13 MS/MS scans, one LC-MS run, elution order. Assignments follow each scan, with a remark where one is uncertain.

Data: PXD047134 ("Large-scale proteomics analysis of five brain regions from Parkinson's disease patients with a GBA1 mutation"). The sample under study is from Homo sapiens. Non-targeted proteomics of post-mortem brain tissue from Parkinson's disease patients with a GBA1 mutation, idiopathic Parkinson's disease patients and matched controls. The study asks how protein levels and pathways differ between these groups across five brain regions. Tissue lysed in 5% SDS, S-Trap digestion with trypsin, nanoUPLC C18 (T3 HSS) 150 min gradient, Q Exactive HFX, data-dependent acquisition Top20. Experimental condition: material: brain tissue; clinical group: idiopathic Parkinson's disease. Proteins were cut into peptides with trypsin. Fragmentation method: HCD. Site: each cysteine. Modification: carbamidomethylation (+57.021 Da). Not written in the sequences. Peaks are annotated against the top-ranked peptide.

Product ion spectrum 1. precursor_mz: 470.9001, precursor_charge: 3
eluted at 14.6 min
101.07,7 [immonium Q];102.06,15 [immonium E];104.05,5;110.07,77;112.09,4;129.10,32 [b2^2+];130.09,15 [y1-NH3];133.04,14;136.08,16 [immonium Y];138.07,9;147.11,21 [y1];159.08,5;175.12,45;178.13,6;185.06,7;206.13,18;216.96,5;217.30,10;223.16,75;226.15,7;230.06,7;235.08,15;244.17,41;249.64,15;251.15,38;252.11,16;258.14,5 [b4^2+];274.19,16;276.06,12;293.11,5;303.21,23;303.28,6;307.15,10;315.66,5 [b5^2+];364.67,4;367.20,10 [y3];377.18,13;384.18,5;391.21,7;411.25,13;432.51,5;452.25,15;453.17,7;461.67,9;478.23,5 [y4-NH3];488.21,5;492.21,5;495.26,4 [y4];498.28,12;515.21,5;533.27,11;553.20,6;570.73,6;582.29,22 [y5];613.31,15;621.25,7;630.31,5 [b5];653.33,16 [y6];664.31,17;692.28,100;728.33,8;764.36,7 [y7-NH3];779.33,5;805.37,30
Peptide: KKEEDQASQGYK (confident)
Theoretical neutral mass: 1409.6787 Da | Observed mass: 1409.678 Da

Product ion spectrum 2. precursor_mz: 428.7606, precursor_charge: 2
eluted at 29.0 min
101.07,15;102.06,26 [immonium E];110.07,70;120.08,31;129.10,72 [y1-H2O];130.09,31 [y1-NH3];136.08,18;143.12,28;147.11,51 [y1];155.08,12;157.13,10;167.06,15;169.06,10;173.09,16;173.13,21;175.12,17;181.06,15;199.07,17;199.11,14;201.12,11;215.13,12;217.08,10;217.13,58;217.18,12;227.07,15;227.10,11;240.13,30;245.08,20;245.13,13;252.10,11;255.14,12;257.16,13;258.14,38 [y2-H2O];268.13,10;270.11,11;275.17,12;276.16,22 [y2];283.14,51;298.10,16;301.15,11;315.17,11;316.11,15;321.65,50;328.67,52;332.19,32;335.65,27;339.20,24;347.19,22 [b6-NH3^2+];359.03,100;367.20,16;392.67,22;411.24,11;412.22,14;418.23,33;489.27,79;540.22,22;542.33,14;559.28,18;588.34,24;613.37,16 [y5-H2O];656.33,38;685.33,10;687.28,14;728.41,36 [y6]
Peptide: KPLLEEK (leaning) / KLIPEEK (doubtful)
The fragments do not clearly separate these candidates.
Observed mass: 855.507 Da

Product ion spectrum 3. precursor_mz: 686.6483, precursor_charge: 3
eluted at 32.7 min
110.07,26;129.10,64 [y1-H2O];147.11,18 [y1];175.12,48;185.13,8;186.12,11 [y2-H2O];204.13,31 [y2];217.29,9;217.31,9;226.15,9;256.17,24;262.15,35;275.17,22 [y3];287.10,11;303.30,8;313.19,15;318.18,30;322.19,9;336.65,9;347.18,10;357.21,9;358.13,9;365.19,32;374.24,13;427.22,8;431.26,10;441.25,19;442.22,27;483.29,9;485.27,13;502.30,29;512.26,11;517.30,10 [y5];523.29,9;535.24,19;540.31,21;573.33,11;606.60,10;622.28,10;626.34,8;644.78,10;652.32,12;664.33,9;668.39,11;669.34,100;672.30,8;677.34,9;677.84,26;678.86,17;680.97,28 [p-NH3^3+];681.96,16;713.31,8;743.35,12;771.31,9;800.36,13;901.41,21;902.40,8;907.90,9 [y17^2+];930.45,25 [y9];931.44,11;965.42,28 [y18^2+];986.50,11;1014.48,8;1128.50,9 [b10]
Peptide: KDEDDENGPKPNSDLEAGK (fairly confident)
Theoretical neutral mass: 2056.9185 Da | Observed mass: 2056.923 Da

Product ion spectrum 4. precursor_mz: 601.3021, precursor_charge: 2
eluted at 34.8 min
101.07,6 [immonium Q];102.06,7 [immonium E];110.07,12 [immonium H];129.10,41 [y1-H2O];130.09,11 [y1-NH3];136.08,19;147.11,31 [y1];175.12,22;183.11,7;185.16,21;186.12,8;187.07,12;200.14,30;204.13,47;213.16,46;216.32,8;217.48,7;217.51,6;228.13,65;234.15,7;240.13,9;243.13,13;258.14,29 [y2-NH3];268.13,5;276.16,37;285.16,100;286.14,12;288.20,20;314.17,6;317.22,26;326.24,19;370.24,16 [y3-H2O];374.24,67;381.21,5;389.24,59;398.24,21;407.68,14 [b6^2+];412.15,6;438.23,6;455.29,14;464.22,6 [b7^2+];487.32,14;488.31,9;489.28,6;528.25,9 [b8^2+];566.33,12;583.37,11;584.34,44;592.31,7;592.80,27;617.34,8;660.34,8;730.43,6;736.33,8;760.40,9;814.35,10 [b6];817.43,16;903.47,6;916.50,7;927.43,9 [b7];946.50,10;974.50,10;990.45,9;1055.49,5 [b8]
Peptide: DRFEHELQK (fairly confident)
Theoretical neutral mass: 1200.5887 Da | Observed mass: 1200.590 Da

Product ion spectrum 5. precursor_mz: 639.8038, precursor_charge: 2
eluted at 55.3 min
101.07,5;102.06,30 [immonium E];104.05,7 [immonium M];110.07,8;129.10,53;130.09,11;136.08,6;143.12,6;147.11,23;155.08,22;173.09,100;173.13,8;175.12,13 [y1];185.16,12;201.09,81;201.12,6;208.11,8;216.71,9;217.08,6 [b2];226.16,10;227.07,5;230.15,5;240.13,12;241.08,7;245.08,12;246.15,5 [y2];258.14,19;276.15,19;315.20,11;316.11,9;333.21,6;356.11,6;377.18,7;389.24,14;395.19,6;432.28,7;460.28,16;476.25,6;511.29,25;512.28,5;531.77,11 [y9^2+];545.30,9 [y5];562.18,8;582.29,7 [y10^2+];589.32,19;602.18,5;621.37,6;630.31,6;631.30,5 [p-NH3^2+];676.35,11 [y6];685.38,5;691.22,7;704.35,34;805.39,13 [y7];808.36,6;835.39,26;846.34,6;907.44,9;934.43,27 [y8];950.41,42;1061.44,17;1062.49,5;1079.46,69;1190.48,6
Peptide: DTKEEMGELAR (fairly confident)
Theoretical neutral mass: 1277.5922 Da | Observed mass: 1277.593 Da
Likely co-fragmented peptide: AEEDMDEAIEK, 2+, precursor 640.27. Ions: 147.11 (y1); 201.09 (b2); 276.15 (y2); 389.24 (y3); 460.28 (y4); 589.32 (y5); 691.22 (b6); 704.35 (y6); 835.39 (y7); 950.41 (y8); 1079.46 (y9)

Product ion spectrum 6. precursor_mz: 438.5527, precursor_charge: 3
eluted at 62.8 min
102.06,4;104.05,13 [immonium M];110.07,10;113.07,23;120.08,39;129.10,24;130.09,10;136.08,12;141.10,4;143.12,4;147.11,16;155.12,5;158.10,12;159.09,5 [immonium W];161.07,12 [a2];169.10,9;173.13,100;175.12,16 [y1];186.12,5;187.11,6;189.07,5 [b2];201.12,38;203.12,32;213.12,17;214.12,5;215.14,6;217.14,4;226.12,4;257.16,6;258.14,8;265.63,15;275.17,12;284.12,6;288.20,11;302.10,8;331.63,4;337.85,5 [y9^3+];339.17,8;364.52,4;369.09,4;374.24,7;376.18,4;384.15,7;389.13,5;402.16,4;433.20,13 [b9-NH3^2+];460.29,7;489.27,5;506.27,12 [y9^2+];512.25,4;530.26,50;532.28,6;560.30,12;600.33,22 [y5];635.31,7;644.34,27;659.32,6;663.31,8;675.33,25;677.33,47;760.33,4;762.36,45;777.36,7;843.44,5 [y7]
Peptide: GMNPADKPAWAR (fairly confident)
Theoretical neutral mass: 1312.6346 Da | Observed mass: 1312.636 Da

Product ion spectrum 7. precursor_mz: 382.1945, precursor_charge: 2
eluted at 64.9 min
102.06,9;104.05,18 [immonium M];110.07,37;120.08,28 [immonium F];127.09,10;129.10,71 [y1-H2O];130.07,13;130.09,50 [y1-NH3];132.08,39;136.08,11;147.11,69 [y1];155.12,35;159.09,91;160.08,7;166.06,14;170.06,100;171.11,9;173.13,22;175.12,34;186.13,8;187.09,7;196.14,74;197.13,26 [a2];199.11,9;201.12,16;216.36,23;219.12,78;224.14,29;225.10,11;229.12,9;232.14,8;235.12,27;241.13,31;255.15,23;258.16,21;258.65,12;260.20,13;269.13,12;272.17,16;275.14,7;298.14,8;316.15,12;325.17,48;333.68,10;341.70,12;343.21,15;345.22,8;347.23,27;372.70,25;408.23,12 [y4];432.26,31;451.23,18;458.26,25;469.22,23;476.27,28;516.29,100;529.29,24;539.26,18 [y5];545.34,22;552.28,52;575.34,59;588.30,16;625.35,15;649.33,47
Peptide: (pyro)-QIMGGFK (leaning) / SEAESLK (doubtful)
The fragments do not clearly separate these candidates.
Observed mass: 762.374 Da

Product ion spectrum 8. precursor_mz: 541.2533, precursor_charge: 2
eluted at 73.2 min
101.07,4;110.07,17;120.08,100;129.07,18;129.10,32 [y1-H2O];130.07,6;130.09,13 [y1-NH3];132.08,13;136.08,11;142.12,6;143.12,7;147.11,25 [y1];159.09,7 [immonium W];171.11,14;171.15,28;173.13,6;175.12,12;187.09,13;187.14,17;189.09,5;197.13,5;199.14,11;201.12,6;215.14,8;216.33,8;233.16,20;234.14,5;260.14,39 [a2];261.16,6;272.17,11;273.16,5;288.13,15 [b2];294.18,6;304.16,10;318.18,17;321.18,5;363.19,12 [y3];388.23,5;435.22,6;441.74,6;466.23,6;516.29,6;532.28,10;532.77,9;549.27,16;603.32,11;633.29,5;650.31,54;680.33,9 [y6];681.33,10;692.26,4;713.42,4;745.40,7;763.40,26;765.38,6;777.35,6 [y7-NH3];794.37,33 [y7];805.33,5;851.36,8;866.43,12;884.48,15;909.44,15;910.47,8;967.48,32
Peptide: TWNMSVSEK (confident)
Theoretical neutral mass: 1080.4910 Da | Observed mass: 1080.492 Da
Likely co-fragmented peptide: LGFITNNSSK, 2+, precursor 540.79. Ions: 171.11 (b2); 234.14 (y2); 318.18 (b3); 321.18 (y3); 435.22 (y4); 650.31 (y6); 763.40 (y7); 910.47 (y8); 967.48 (y9)

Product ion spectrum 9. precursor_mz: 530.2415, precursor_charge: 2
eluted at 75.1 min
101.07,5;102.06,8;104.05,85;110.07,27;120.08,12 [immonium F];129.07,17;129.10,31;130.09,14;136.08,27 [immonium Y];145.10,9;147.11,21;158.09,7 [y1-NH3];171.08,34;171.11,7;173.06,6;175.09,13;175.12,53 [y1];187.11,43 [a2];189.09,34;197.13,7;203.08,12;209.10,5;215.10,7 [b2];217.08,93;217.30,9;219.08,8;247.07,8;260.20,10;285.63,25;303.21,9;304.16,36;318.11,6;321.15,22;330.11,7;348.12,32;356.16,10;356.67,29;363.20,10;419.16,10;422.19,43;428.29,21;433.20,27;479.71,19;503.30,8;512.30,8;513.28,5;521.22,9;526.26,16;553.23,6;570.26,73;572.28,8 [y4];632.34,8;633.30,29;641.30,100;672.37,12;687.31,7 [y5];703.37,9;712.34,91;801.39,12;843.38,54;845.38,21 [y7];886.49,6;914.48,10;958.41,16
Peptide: DVSADFYSR (fairly confident)
Theoretical neutral mass: 1058.4669 Da | Observed mass: 1058.468 Da

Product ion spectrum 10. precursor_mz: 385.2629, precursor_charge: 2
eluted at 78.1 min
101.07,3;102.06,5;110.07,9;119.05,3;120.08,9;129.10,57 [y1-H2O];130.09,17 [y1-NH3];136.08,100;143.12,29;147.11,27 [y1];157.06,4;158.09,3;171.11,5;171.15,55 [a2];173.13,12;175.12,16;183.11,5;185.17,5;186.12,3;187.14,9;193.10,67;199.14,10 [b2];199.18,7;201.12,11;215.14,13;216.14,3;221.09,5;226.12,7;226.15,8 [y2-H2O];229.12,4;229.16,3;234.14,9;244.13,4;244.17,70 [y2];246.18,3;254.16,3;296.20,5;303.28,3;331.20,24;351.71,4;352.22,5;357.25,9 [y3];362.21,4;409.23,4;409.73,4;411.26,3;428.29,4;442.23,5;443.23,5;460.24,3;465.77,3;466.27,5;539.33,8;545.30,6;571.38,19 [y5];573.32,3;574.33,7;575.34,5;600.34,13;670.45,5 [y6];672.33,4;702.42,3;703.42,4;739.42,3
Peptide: VVTIIPK (confident)
Theoretical neutral mass: 768.5109 Da | Observed mass: 768.511 Da

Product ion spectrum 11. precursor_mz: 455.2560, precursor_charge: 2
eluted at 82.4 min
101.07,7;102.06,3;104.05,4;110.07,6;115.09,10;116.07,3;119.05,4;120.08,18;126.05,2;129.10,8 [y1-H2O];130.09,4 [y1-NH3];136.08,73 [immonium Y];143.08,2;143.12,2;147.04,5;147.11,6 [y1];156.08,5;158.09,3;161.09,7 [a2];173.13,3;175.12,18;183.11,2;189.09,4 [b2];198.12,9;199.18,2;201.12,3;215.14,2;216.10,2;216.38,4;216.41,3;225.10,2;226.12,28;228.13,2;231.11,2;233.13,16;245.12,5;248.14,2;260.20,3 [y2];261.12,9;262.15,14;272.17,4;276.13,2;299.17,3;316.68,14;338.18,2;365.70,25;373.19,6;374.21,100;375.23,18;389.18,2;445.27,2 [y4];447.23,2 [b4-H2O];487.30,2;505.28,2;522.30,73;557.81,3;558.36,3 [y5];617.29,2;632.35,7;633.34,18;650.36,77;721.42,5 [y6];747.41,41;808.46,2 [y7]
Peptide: TSYLNALK (confident)
Theoretical neutral mass: 908.4967 Da | Observed mass: 908.497 Da
Likely co-fragmented peptide: YPQFISR, 2+, precursor 455.74. Ions: 175.12 (y1); 261.12 (b2); 262.15 (y2); 375.23 (y3); 389.18 (b3); 522.30 (y4); 650.36 (y5); 747.41 (y6)

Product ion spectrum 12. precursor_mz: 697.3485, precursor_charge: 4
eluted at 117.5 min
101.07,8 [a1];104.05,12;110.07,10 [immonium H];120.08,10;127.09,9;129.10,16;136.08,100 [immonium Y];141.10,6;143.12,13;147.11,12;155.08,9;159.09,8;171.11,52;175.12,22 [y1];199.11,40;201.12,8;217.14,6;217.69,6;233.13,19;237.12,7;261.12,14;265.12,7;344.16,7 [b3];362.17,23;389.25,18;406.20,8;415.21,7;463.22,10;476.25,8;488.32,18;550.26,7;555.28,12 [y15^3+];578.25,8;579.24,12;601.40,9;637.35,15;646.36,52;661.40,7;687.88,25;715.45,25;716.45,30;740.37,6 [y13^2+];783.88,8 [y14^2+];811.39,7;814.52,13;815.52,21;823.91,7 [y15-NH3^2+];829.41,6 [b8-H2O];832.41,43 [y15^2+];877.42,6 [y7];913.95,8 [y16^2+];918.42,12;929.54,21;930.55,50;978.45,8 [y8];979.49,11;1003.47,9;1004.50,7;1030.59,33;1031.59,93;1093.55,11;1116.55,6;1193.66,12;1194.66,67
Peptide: QQSTTLSTLYPSTSSLLTNHQHEGR (fairly confident)
Theoretical neutral mass: 2785.3631 Da | Observed mass: 2785.365 Da
Likely co-fragmented peptide: TPYTDVNIVTIR, 2+, precursor 696.38. Ions: 199.11 (b2); 362.17 (b3); 389.25 (y3); 463.22 (b4); 488.32 (y4); 578.25 (b5); 601.40 (y5); 715.45 (y6); 814.52 (y7); 929.54 (y8); 1030.59 (y9); 1193.66 (y10)

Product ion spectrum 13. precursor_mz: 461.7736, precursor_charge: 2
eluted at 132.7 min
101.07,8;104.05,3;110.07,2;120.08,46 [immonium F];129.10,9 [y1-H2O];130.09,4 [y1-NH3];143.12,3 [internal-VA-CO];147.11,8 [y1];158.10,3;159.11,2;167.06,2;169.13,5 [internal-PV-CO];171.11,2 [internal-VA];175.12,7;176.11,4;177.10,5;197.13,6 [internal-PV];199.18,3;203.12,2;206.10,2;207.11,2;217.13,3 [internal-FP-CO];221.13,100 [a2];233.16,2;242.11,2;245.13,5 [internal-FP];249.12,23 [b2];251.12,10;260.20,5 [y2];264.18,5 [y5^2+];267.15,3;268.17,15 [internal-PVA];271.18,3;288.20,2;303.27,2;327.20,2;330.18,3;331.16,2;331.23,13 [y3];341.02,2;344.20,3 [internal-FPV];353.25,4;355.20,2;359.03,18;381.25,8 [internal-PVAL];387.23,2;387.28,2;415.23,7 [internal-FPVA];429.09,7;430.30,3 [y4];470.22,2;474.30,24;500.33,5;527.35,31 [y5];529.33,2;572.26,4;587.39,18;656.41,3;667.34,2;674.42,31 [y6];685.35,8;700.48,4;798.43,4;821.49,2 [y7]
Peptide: TFFPVALK (confident)
Theoretical neutral mass: 921.5324 Da | Observed mass: 921.533 Da
Likely co-fragmented peptide: SKDPSGLLISVIR, 3+, precursor 462.28. Ions: 175.12 (y1); 288.20 (y2); 331.16 (b3); 474.30 (y4); 572.26 (b6); 587.39 (y5); 685.35 (b7); 700.48 (y6); 798.43 (b8)